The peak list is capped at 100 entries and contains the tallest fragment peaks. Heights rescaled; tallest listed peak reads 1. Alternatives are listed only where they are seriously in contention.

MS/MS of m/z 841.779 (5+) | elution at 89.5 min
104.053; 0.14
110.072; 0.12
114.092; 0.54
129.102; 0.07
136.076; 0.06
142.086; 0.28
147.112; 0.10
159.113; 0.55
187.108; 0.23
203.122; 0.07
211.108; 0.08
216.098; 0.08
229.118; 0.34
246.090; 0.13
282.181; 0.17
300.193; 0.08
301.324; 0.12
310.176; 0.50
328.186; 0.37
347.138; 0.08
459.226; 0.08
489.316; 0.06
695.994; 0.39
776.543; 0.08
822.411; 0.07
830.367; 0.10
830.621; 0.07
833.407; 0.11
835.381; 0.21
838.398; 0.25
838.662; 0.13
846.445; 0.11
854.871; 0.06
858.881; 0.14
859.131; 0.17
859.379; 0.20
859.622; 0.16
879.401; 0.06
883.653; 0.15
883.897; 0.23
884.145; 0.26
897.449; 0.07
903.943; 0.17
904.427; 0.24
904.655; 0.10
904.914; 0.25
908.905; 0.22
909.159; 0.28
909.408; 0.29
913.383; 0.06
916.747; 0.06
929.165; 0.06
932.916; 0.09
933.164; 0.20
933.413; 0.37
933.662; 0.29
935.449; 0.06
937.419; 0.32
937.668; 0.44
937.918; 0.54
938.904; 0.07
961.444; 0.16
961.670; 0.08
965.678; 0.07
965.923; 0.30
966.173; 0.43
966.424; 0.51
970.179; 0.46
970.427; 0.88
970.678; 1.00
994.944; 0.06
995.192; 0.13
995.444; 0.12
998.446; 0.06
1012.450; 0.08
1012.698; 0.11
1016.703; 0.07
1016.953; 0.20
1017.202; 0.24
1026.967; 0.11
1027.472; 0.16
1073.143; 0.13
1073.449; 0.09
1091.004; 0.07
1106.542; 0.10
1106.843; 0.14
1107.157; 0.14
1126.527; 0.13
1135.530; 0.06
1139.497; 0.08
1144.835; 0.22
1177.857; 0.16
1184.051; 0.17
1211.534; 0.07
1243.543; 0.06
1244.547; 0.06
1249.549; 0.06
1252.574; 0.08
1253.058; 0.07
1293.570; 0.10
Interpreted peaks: 104.05 is imm. M; 110.07 is imm. H; 114.09 is a1; 129.10 is y1-H2O; 136.08 is imm. Y; 142.09 is b1; 147.11 is y1; 211.11 is b2-H2O; 229.12 is b2; 300.19 is a3; 310.18 is b3-H2O; 328.19 is b3; 347.14 is internal MNT; 459.23 is b4; 489.32 is y4; 822.41 is y15++; 835.38 is y22+++; 903.94 is y16++; 916.75 is y24+++; 1026.97 is y18++; 1027.47 is y18++ isotope; 1091.00 is y19++; 1126.53 is y20++; 1144.84 is y30+++; 1177.86 is y31+++; 1184.05 is y21++; 1211.53 is y32+++; 1249.55 is y33+++; 1252.57 is y22++
Sequence: [Acetyl]-VSVMNTVDTSHEDMIHDAQMDYYGTRLATCSSDRSVK
How sure: 99%
Mods: acetylation on the N-terminus; Formula: C173H274N50O64S4; Bond coverage: 17 of 36; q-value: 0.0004; Protein match: Protein SEC13 homolog (Sec13, Q9D1M0); Location: 2-38; Organism: Mus musculus

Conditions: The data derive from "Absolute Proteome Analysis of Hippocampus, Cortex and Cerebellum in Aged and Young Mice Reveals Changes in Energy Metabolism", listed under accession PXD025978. The sample comes from Mus musculus. Conditions of this sample: strain: C57BL/10J; extract: SDS lysate, MED FASP LysC and trypsin digest. Enzymatic digestion was performed using trypsin. Acquisition details: instrument Q Exactive HF, fragmentation HCD.